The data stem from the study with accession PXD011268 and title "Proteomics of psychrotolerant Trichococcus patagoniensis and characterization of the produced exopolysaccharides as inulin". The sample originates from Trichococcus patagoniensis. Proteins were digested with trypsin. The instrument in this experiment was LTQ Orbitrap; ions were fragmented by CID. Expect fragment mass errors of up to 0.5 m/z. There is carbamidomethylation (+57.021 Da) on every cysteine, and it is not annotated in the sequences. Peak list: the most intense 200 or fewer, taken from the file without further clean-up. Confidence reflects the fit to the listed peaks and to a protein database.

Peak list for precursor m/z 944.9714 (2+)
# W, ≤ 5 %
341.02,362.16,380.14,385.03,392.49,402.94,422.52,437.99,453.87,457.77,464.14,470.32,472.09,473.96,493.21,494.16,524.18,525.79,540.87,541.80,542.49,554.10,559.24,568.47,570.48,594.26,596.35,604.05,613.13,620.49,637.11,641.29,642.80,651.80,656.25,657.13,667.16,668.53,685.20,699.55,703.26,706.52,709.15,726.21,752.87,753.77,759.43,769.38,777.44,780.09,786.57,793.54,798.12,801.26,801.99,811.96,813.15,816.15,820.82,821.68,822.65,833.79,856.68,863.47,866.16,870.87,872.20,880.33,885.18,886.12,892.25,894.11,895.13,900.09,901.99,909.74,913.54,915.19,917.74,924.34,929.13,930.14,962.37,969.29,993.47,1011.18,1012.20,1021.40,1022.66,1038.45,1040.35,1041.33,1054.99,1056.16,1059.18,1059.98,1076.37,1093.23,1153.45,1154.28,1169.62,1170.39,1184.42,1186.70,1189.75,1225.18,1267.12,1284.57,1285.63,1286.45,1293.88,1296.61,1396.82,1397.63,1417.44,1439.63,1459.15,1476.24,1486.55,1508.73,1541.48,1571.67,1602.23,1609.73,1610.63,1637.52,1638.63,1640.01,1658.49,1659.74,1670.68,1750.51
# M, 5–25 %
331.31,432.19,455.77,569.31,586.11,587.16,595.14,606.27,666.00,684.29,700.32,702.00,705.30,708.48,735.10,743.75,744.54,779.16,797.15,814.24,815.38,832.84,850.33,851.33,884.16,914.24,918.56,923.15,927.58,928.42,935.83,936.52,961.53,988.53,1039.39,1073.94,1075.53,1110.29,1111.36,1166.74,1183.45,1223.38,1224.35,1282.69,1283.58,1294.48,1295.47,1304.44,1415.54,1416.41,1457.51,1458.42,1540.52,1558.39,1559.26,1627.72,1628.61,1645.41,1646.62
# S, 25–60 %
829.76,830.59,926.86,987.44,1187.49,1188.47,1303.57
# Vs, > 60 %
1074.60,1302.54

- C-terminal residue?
  That is lysine (K).

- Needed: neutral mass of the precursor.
  Applying (m/z − 1.00728) × 2 yields 1887.928 Da.

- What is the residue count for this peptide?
  18 residues.

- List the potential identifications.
  TEGDAIDLSHALAYTSPK, almost certain, 99%

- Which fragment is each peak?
  432.19 -> y4 | 595.14 -> y5 | 779.16 -> y7 | 850.33 -> y8 | 987.44 -> y9 | 1074.60 -> y10 | 1187.49 -> y11 | 1302.54 -> y12 | 1415.54 -> y13 | 1486.55 -> y14 | 743.75 -> y14++ | 829.76 -> y16++ | 402.94 -> b4 | 702.00 -> b7 | 1039.39 -> b10 | 1110.29 -> b11 | 1223.38 -> b12 | 1294.48 -> b13 | 1457.51 -> b14 | 969.29 -> y9-H2O | 385.03 -> b4-H2O | 797.15 -> b8-H2O | 884.16 -> b9-H2O | 1540.52 -> b15-H2O | 935.83 -> precursor-H2O++ | 780.09 -> y7 13C | 798.12 -> b8-H2O 13C | 851.33 -> y8 13C | 885.18 -> b9-H2O 13C | 988.53 -> y9 13C | 1040.35 -> b10 13C | 1075.53 -> y10 13C | 1111.36 -> b11 13C | 1188.47 -> y11 13C | 1224.35 -> b12 13C | 1295.47 -> b13 13C | 1303.57 -> y12 13C | 1416.41 -> y13 13C | 1458.42 -> b14 13C | 1541.48 -> b15-H2O 13C

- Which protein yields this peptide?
  L-lactate dehydrogenase (ldh, A0A2T5IPC0), residues 47 to 64.

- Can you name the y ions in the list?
  y4, y5, y7, y8, y9, y10, y11, y12, y13, y14 and y16.

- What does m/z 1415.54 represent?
  The ion y13 gives the peak at m/z 1415.54; it corresponds to the last 13 residues (IDLSHALAYTSPK), charge 1+.

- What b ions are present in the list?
  b4, b7, b10, b11, b12, b13 and b14.